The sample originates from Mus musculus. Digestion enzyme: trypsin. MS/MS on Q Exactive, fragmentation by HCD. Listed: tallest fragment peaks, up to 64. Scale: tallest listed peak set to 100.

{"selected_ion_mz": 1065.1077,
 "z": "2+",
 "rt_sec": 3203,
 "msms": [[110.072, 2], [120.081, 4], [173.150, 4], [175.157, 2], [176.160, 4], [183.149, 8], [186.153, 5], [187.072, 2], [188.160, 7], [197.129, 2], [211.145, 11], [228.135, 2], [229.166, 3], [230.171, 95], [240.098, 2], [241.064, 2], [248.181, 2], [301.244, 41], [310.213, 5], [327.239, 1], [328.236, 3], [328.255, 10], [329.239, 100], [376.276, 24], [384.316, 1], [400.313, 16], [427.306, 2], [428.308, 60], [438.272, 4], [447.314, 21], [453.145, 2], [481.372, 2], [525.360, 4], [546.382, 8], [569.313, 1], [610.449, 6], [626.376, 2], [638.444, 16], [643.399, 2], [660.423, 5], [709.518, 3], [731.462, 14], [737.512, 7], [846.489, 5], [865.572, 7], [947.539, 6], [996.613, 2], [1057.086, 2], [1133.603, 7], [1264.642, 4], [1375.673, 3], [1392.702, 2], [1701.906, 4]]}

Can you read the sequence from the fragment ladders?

Since the precursor at m/z 1065.1077 has charge 2+, its neutral mass is 2128.201 Da.

Stepping through the y ions from the C-terminus, beginning from water plus a proton (19.018):
y1 376.276: +357.258 = K(+229.16)
y2 447.314: +71.038 = A
y3 546.382: +99.068 = V
y4 660.423: +114.041 = N
y5 731.462: +71.039 = A
y6 846.489: +115.027 = D
y7 947.539: +101.050 = T
y? 1133.603: +186.064 = maybe W, or A + D, or E + G; order not shown
y? 1264.642: +131.039 = M
y? 1392.702: +128.060 = Q
y? 1701.906: +309.204 = residues not identified by this step
From the last y ion to the whole peptide (MH+): 427.30 = possibly V + V, after taking off the terminal +229.16

For the b series, read from the N-terminus and start from a proton (1.007):
b1 329.239: +328.232 = V with the terminal +229.16
b2 428.308: +99.069 = V
b3 525.360: +97.052 = P
b4 638.444: +113.084 = L/I
b5 737.512: +99.068 = V
b6 865.572: +128.060 = Q
b7 996.613: +131.041 = M

Sequence with mass gaps: (tmt)-VVPLVQM[186.064]TDANVAK(tmt). Mass does not tell L from I, so L stands for either.

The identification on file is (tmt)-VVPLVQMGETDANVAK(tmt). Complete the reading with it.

GE weighs 186.064, for the gap of 186.064.
Whole peptide: calculated 2128.197 Da, measured 2128.201.

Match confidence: 0.99
Fragment ions:
329.24,b1
230.17,cleaved tag
428.31,b2
301.24,a1
376.28,y1
447.31,y2
400.31,a2
638.44,b4
731.46,y5
211.15,int(PL)
183.15,int(PL-28)
546.38,y3
737.51,b5
1133.60,y9
865.57,b6
610.45,a4
947.54,y7
310.21,int(VPL)
660.42,y4
846.49,y6
525.36,b3
1264.64,y10
1701.91,y14
438.27,int(PLVQ)
709.52,a5
1375.67,y11-17
643.40,y4-17
197.13,int(VP)
228.14,int(VQ)
996.61,b7
1392.70,y11
187.07,int(GE)
569.31,int(PLVQM)